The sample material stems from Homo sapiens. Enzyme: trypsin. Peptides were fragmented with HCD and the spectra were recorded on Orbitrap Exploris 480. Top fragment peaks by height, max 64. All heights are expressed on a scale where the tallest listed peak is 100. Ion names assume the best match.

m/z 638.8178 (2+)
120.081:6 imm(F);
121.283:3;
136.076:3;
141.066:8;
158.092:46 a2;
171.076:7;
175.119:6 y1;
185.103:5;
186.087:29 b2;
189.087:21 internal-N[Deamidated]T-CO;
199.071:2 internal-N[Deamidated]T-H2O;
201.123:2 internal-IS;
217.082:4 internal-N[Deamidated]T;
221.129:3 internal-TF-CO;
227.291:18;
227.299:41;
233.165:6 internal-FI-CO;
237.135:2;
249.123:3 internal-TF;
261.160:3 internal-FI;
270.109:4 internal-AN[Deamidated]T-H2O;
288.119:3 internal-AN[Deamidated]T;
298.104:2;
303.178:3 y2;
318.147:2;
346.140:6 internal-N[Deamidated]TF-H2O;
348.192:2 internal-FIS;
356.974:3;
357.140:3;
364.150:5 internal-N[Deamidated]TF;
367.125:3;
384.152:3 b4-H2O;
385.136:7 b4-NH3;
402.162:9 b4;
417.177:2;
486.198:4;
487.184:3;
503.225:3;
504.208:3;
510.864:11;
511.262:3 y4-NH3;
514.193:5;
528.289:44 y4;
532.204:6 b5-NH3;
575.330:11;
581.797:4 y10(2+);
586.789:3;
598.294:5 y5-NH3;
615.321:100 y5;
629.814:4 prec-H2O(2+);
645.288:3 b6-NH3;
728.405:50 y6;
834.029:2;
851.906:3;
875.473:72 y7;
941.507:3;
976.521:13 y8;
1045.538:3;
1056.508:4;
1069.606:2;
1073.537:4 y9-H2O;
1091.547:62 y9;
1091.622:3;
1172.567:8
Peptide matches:
1) NAN[Deamidated]TFISPQQR | 0.99
Modifications: deamidation on N3; Molecular formula: C54H85N17O19; Precursor mass error: +0.2 ppm; Matched intensity: 76%; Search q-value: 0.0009; Protein's organism: Homo sapiens; Neutral mass: 1275.621 Da